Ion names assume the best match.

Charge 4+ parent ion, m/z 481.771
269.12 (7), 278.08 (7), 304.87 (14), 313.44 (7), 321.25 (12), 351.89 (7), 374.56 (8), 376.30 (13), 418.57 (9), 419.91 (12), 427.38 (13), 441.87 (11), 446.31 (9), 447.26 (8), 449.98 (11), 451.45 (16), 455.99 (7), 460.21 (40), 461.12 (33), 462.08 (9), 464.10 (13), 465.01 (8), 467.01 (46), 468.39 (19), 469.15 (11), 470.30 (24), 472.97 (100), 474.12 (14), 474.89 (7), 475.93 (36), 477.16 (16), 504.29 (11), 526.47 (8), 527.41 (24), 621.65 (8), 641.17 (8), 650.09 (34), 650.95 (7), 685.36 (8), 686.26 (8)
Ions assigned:
376.30 y1 +K[TMT6plex]
504.29 y2 +Q
321.25 y3++ +H
621.65 y9++
650.09 y10++ +G
685.36 y11++ +A
468.39 b2 +[TMT6plex]-TH
427.38 b7-H2O++
475.93 b8-H2O++
527.41 y7++ or a3
Proposed sequence: [TMT6plex]-THSAGTSPTITHQK[TMT6plex]
Estimated confidence: confident, 99%
Modifications: a TMT 6/10/11-plex tag on the N-terminus and a TMT 6/10/11-plex tag on K14; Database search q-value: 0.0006; Protein: Insulin receptor substrate 1 (IRS1, P35568); Protein positions: 525-538

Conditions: Source organism: Homo sapiens. Enzymatic digestion was performed using trypsin. Fragment spectra were generated by CID and measured on Orbitrap Fusion. Fragment m/z values are accurate only to about 0.5.